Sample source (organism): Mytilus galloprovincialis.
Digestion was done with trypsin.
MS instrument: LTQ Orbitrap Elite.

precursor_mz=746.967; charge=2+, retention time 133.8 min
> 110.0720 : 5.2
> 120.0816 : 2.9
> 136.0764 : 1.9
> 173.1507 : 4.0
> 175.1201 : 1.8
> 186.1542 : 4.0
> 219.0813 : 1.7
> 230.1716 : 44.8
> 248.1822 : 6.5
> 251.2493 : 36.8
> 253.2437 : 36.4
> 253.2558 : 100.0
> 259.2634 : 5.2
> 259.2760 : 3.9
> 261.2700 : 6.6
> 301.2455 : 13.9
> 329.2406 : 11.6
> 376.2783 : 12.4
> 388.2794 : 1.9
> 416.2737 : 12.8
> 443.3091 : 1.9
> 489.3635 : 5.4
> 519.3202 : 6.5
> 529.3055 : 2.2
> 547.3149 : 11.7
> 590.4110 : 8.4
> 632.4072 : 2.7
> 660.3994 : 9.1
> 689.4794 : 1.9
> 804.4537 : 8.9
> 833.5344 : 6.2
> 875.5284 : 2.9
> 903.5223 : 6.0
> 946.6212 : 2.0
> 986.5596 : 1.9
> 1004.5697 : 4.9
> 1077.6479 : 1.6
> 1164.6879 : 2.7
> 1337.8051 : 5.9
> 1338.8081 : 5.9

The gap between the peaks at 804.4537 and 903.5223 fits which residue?
Between the peaks lies a gap of 99.0686, matching valine (V), for which the residue mass is 99.0684.

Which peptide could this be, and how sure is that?
(+229.16)-VSMLSGVTIK(+229.16)
Match confidence: 99%

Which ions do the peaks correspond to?
y1 at 376.2783, y2 at 489.3635, y3 at 590.4110, y4 at 689.4794, y6 at 833.5344, y7 at 946.6212, y9 at 1164.6879, b1 at 329.2406, b2 at 416.2737, b3 at 547.3149, b4 at 660.3994, b6 at 804.4537, b7 at 903.5223, b8 at 1004.5697, b3-H2O at 529.3055, b8-H2O at 986.5596, a1 at 301.2455, a2 at 388.2794, a3 at 519.3202, a4 at 632.4072, a7 at 875.5284, whole tag at 230.1716

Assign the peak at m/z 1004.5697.
m/z 1004.5697 corresponds to b8, i.e. the first 8 residues (VSMLSGVT), charge 1+.

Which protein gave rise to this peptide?
Large ribosomal subunit protein uL6 (MGAL_10B005528, A0A8B6D5A0), residues 157 to 166.